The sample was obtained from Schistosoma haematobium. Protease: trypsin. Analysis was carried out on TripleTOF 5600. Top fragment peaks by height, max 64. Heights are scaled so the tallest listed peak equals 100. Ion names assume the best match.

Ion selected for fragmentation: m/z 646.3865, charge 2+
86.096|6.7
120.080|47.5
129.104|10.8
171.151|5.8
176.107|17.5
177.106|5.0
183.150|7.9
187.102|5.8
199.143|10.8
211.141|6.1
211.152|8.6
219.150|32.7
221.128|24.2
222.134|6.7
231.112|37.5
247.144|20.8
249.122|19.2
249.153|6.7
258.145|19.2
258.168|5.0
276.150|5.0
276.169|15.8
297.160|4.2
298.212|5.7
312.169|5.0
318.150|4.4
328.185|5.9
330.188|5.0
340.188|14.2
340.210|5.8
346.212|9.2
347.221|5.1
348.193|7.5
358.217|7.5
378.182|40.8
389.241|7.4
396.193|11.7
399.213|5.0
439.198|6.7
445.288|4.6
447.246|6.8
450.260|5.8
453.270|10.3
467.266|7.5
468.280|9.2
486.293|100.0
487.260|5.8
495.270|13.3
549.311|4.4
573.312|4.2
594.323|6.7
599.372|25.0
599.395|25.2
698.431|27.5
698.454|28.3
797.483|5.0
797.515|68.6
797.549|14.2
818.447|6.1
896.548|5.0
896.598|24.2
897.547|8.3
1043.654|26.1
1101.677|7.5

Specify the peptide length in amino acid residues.
Number of residues: 11.

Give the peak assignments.
y4 = 486.293 | y7 = 797.515 | imm(F) = 120.080 | b3-H2O = 378.182 | b2-H2O = 231.112 | internal FV-CO = 219.150 | y6 = 698.454 | y9 = 1043.654 | y5 = 599.372 | a2 = 221.128 | y8 = 896.598 | internal FV = 247.144 | b2 = 249.122 | y2-H2O = 258.145 | internal PLE = 340.188 | b4 = 495.270 | b3 = 396.193 | internal VV = 199.143 | internal LPLE = 453.270 | y4-H2O = 468.280 | internal FVV = 346.212 | internal TFV = 348.193 | a4 = 467.266 | y3 = 389.241 | imm(L/I) = 86.096 | a2 isotope = 222.134 | b5 = 594.323 | internal VV-CO = 171.151 | internal VVV = 298.212

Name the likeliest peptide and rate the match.
FTFVVVLPLEK (high, 99%)

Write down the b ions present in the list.
b2, b3, b4 and b5.

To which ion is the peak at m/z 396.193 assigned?
The peak at m/z 396.193 is assigned to b3, which represents the first 3 residues (FTF), charge 1+.

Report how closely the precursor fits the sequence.
By calculation the m/z is 646.3867, which means an error of -0.2 ppm.

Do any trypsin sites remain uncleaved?
There are none.